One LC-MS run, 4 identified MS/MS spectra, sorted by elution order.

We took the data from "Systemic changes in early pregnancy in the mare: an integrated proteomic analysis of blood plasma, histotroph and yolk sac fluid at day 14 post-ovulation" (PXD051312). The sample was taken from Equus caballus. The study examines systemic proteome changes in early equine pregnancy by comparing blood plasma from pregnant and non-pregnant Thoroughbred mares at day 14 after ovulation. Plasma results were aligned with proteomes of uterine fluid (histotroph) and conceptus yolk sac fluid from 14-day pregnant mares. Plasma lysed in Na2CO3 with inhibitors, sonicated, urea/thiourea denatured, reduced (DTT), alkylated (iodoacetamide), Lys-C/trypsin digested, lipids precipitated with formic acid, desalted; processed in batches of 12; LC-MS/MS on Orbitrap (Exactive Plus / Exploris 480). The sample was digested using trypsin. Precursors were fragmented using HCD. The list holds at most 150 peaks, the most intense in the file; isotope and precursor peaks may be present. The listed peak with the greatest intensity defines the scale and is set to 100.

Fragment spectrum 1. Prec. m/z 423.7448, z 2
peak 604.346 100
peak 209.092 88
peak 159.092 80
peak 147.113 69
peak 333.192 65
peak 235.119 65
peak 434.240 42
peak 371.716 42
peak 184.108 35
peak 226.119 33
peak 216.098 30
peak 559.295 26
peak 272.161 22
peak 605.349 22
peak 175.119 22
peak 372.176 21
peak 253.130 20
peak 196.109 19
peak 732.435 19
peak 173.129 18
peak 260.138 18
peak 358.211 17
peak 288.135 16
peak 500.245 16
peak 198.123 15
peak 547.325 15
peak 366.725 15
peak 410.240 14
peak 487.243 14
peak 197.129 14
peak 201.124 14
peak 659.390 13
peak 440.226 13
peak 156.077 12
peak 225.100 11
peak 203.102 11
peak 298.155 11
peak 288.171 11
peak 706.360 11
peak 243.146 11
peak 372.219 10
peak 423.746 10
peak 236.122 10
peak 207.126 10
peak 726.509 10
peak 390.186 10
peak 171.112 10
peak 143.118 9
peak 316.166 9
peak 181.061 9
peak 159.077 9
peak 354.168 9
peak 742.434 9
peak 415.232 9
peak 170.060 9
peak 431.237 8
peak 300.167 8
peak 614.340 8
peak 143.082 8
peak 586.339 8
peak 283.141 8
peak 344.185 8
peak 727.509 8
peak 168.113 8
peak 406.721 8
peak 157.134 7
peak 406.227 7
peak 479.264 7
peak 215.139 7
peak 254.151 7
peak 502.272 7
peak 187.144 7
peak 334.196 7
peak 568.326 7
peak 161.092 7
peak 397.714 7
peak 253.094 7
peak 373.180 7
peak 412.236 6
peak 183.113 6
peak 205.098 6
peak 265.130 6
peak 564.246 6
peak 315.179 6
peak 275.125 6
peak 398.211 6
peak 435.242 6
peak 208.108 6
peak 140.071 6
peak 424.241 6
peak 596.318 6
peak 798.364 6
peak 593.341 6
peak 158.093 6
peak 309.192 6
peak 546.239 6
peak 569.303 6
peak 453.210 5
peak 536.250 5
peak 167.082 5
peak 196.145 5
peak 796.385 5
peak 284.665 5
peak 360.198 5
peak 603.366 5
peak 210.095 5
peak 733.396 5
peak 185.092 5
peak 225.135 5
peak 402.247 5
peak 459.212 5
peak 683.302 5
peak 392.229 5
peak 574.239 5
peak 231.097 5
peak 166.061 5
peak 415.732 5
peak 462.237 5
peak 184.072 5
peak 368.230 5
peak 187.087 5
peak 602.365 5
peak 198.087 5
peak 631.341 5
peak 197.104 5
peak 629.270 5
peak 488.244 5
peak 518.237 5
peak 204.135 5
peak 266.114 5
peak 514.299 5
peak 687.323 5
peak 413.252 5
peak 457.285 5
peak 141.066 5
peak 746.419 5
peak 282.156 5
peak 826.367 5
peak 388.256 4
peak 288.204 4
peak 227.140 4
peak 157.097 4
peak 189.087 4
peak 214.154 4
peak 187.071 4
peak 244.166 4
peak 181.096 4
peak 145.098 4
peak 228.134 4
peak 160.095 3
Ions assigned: 147.113 [y(1)] | 159.092 [immonium W] | 160.095 [immonium W isotope] | 198.123 [b(4)-H2O++] | 225.135 [b(2)-H2O] | 226.119 [b(2)-NH3] | 243.146 [b(2)] | 254.151 [GIT-H2O internal] | 272.161 [GIT internal] | 282.156 [b(3)-H2O] | 283.141 [b(3)-NH3] | 300.167 [b(3)] | 315.179 [y(2)-H2O] | 316.166 [y(2)-NH3] | 333.192 [y(2)] | 334.196 [y(2) isotope] | 358.211 [y(6)-NH3++] | 366.725 [y(6)++] | 413.252 [b(4)] | 415.232 [parent-NH3++] | 415.732 [parent-NH3++ isotope] | 423.746 [parent++] | 434.240 [y(3)] | 435.242 [y(3) isotope] | 514.299 [b(5)] | 547.325 [y(4)] | 586.339 [y(5)-H2O] | 604.346 [y(5)] | 605.349 [y(5) isotope] | 732.435 [y(6)]
Top candidate: NKGITWK (99%)
Bonds covered: 6 of 6

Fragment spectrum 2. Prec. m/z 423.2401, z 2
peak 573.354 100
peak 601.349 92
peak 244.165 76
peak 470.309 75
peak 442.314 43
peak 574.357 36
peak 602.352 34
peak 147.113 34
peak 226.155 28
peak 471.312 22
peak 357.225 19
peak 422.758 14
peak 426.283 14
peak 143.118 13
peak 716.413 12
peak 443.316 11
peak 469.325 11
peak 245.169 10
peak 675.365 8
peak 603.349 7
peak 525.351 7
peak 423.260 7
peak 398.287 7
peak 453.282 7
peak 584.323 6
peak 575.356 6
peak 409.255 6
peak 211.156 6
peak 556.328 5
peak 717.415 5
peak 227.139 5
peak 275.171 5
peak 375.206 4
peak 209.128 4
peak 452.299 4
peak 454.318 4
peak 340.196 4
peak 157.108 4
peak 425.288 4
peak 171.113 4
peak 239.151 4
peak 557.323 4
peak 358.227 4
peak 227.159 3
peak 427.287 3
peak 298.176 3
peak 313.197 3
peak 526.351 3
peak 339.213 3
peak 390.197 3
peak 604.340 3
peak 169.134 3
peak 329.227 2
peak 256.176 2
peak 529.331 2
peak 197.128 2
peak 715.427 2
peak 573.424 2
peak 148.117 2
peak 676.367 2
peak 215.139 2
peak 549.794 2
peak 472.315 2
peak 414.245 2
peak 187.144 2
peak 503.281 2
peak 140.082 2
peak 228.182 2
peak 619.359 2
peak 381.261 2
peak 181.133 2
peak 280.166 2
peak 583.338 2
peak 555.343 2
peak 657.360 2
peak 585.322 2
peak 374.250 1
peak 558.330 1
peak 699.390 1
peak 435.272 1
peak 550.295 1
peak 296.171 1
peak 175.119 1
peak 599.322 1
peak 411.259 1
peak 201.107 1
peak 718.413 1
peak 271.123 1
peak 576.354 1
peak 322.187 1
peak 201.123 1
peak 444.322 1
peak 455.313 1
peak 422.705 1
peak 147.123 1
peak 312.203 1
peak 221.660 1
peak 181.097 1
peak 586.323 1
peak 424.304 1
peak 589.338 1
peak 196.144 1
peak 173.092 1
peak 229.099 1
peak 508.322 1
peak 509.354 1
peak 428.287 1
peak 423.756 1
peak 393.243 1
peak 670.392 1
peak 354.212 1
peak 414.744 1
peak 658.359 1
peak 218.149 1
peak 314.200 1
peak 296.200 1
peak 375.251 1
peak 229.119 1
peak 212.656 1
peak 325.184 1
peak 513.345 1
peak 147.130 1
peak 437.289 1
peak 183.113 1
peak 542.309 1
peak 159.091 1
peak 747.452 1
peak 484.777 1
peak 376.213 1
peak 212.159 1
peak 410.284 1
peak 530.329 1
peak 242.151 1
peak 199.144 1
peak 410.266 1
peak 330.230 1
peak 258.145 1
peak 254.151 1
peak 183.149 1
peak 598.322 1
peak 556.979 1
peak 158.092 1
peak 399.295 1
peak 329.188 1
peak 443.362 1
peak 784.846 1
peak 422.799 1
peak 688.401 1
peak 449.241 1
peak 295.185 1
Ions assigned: 143.118 [a(2)] | 147.113 [y(1)] | 148.117 [y(1) isotope] | 171.113 [b(2)] | 201.123 [y(2)-NH3] | 218.149 [y(2)] | 242.151 [b(3)] | 258.145 [y(3)-NH3] | 275.171 [y(3)] | 325.184 [b(4)-H2O] | 390.197 [y(4)] | 503.281 [y(5)] | 657.360 [y(7)-H2O] | 658.359 [y(7)-H2O isotope] | 675.365 [y(7)] | 676.367 [y(7) isotope]
Top candidate: AVATLDGAK (90%)
Bonds covered: 7 of 8
Probably mixed in: RVTIMPK (2+), giving 244.165 [y(2)] | 256.176 [b(2)] | 357.225 [b(3)] | 375.206 [y(3)] | 470.309 [b(4)] | 589.338 [y(5)] | 601.349 [b(5)] | 688.401 [y(6)]

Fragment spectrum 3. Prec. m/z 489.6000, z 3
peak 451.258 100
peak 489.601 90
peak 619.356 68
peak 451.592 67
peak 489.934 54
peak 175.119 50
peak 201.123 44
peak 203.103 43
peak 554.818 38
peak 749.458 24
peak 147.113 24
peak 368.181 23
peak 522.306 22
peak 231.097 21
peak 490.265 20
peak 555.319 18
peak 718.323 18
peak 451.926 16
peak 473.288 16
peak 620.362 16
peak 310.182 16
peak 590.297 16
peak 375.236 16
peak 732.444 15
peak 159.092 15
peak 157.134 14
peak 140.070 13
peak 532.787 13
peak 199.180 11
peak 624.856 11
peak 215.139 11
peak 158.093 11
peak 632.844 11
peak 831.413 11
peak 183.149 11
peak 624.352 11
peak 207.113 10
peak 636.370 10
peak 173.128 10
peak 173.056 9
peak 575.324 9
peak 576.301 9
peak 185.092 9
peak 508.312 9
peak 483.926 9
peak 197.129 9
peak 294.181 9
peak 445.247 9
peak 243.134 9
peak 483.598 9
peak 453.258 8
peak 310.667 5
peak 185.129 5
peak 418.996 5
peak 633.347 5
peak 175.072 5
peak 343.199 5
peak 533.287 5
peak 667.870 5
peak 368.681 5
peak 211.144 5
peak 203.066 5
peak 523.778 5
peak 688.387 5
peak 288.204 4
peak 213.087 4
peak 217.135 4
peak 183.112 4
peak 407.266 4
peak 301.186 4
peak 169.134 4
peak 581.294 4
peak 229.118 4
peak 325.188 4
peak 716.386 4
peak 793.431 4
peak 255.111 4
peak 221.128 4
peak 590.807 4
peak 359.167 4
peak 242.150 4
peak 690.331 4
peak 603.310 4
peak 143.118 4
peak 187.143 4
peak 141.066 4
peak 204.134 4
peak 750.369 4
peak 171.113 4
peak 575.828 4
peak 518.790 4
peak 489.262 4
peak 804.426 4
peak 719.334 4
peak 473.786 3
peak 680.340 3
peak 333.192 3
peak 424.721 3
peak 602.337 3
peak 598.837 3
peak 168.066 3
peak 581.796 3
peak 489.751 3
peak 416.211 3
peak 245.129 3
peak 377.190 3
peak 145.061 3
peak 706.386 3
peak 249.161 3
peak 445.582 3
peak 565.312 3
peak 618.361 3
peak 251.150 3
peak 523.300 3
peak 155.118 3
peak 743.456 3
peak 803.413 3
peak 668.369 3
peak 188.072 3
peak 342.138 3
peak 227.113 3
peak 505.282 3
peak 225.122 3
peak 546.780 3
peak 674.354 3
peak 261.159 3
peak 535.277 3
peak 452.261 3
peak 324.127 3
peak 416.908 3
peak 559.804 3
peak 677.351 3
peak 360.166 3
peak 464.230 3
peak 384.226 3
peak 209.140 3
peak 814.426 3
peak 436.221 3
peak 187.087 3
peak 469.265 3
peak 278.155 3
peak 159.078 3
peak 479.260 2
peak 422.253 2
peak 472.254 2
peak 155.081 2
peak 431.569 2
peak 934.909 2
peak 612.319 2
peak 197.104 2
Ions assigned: 158.093 [y(1)-NH3] | 175.072 [a(2)] | 175.119 [y(1)] | 203.066 [b(2)] | 288.204 [y(2)] | 310.182 [y(5)++] | 342.138 [b(3)-NH3] | 359.167 [b(3)] | 368.181 [b(6)++] | 368.681 [b(6)++ isotope] | 375.236 [y(3)] | 416.211 [b(7)-NH3++] | 424.721 [b(7)++] | 445.247 [LPFS internal] | 451.258 [y(11)+++] | 451.592 [y(11)+++ isotope] | 451.926 [y(11)+++ 2nd isotope] | 452.261 [y(11)+++ 3rd isotope] | 464.230 [SRYG internal] | 473.288 [y(8)++] | 473.786 [y(8)++ isotope] | 483.598 [parent-H2O+++] | 483.926 [parent-NH3+++] | 489.601 [parent+++] | 489.934 [parent+++ isotope] | 490.265 [parent+++ 2nd isotope] | 505.282 [y(4)-NH3] | 522.306 [y(4)] | 546.780 [b(9)++] | 554.818 [y(9)++] | 555.319 [y(9)++ isotope] | 581.294 [b(10)-H2O++] | 581.796 [b(10)-H2O++ isotope] | 590.297 [b(10)++] | 602.337 [y(5)-NH3] | 619.356 [y(5)] | 620.362 [y(5) isotope] | 624.352 [y(10)-NH3++] | 624.856 [y(10)-NH3++ isotope] | 667.870 [y(11)-NH3++] | 668.369 [y(11)-NH3++ isotope] | 718.323 [b(6)-NH3] | 732.444 [y(6)] | 831.413 [b(7)-NH3]
Top candidate: DSRYGRLPFSIR (99%)
Bonds covered: 10 of 11

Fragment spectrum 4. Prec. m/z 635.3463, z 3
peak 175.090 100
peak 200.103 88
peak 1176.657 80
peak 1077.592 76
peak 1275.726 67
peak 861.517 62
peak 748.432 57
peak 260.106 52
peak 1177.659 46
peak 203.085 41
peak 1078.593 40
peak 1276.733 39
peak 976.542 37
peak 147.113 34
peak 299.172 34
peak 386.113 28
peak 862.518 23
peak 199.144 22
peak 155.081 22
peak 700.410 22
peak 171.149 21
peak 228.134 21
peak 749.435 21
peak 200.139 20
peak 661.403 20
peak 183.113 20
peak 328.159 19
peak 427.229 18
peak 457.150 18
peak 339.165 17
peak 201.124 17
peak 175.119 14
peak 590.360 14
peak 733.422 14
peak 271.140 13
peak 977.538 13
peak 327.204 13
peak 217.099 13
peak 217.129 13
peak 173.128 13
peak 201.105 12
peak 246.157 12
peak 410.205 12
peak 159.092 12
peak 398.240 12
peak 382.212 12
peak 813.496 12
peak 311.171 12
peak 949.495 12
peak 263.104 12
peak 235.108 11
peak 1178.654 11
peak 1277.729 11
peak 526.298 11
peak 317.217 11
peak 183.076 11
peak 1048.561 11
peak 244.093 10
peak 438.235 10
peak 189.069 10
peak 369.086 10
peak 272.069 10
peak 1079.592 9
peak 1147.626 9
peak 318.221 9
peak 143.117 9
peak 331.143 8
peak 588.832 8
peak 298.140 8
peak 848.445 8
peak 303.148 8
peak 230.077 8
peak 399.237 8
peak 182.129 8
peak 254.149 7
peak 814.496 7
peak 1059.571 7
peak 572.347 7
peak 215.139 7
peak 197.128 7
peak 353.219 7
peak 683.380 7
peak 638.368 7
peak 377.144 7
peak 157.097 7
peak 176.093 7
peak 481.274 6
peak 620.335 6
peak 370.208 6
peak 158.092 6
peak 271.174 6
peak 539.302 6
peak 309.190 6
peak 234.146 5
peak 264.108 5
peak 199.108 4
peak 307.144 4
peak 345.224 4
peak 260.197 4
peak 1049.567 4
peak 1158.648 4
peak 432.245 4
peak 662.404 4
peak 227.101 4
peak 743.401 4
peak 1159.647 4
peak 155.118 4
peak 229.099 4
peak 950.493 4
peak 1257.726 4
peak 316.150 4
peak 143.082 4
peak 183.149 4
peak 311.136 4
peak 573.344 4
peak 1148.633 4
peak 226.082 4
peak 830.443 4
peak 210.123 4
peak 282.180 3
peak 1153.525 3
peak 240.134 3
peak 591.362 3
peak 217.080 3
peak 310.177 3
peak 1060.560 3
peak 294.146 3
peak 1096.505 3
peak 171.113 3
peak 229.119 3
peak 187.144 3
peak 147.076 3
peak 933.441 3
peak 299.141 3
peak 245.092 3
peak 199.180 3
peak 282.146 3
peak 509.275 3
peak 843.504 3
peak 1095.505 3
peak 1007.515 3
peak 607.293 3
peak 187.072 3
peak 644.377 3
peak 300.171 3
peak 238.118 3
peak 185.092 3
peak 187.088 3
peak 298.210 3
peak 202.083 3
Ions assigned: 143.082 [AA internal] | 147.113 [y(1)] | 171.149 [VV-CO internal] | 173.128 [VT-CO internal] | 175.090 [a(2)] | 176.093 [a(2) isotope] | 183.113 [VT-H2O internal] | 189.069 [MG internal] | 199.144 [VV internal] | 200.103 [AQ internal] | 200.139 [QV-CO internal] | 201.105 [AQ internal isotope] | 201.124 [VT internal] | 203.085 [b(2)] | 228.134 [QV internal] | 229.119 [DL internal] | 234.146 [y(2)] | 260.106 [b(3)] | 271.140 [AAQ internal] | 298.140 [VTD-H2O internal] | 298.210 [VVV internal] | 299.141 [VTD-H2O internal isotope] | 299.172 [AQV internal] | 303.148 [a(4)] | 316.150 [VTD internal] | 327.204 [QVV internal] | 328.159 [GAAQ internal] | 331.143 [b(4)] | 370.208 [AAQV internal] | 398.240 [AQVV internal] | 539.302 [y(10)++] | 572.347 [y(5)-H2O] | 588.832 [y(11)++] | 590.360 [y(5)] | 591.362 [y(5) isotope] | 638.368 [y(12)++] | 644.377 [y(6)-NH3] | 661.403 [y(6)] | 662.404 [y(6) isotope] | 748.432 [y(7)] | 749.435 [y(7) isotope] | 843.504 [y(8)-H2O] | 861.517 [y(8)] | 862.518 [y(8) isotope] | 976.542 [y(9)] | 977.538 [y(9) isotope] | 1059.571 [y(10)-H2O] | 1060.560 [y(10)-NH3] | 1077.592 [y(10)] | 1078.593 [y(10) isotope] | 1079.592 [y(10) 2nd isotope] | 1158.648 [y(11)-H2O] | 1159.647 [y(11)-H2O isotope] | 1176.657 [y(11)] | 1177.659 [y(11) isotope] | 1178.654 [y(11) 2nd isotope] | 1257.726 [y(12)-H2O] | 1275.726 [y(12)] | 1276.733 [y(12) isotope] | 1277.729 [y(12) 2nd isotope]
Top candidate: AMGAAQVVVTDLSASRLSK (99%)
Bonds covered: 13 of 18